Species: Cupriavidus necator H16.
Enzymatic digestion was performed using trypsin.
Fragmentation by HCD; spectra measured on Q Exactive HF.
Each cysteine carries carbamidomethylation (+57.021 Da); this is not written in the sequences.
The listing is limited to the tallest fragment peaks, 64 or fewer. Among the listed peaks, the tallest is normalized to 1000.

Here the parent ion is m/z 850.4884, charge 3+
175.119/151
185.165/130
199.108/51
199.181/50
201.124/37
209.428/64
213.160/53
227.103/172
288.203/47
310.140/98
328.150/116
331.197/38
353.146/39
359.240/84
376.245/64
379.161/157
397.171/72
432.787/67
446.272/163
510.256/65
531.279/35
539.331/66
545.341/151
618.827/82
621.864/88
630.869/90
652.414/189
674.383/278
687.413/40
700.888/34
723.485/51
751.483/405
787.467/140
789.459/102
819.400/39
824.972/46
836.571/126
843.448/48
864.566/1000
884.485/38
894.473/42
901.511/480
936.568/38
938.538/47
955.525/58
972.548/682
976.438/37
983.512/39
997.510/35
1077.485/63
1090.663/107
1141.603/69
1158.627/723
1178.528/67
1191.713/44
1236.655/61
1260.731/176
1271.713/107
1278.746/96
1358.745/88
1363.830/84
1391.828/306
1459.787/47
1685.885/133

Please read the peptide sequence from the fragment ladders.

With m/z 850.4884 and charge 3+, the precursor has a neutral mass of 2548.443 Da.

y ions, from the C-terminus, starting at water plus a proton (19.018):
y1 175.119: +156.101 = R
y2 288.203: +113.084 = L/I
y3 359.240: +71.037 = A
y4 446.272: +87.032 = S
y5 545.341: +99.069 = V
y6 674.383: +129.042 = E
y7 787.467: +113.084 = L/I
y8 901.511: +114.044 = N
y9 972.548: +71.037 = A
y10 1158.627: +186.079 = W
y11 1271.713: +113.086 = L/I
y12 1358.745: +87.032 = S
y13 1459.787: +101.042 = T
y15 1685.885: +226.098 = a gap that could be E + P
MH+ - last y ion: 863.57 = a gap of unknown composition

b series, N-terminal residue first, counted from a proton (1.007):
b? 539.331: +538.324 = a gap of unknown composition
b? 652.414: +113.083 = L/I
b? 751.483: +99.069 = V
b? 864.566: +113.083 = L/I
b? 1090.663: +226.097 = a gap that could be E + P
b? 1191.713: +101.050 = T
b? 1278.746: +87.033 = S
b? 1391.828: +113.082 = L/I

From these steps alone: [538.324]LVL[226.097]TSLWANLEVSALR. Any L could be I.

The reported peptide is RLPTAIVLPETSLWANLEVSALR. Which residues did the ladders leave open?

Gap 538.324 -> RLPTA (538.323)
Gap 226.097 -> PE (226.095)
Total: 2548.438 Da calculated, 2548.443 Da from the precursor.

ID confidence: 99%
Peak identities: {"175.119": "y1", "185.165": "internal-IV-CO", "199.108": "internal-PT", "201.124": "internal-SL", "213.160": "internal-IV", "227.103": "internal-PE", "288.203": "y2", "310.140": "internal-PET-H2O", "328.150": "internal-PET", "359.240": "y3", "376.245": "b7++", "432.787": "b8++", "446.272": "y4", "539.331": "b5", "545.341": "y5", "630.869": "b12-H2O++", "652.414": "b6", "674.383": "y6", "687.413": "b13-H2O++", "723.485": "a7", "751.483": "b7", "787.467": "y7", "789.459": "b14++", "824.972": "b15++", "836.571": "a8", "843.448": "y15++", "864.566": "b8", "884.485": "y8-NH3", "901.511": "y8", "938.538": "b17++", "955.525": "y9-NH3", "972.548": "y9", "1090.663": "b10", "1141.603": "y10-NH3", "1158.627": "y10", "1191.713": "b11", "1260.731": "b12-H2O", "1271.713": "y11", "1278.746": "b12", "1358.745": "y12", "1363.830": "a13", "1391.828": "b13", "1459.787": "y13", "1685.885": "y15"}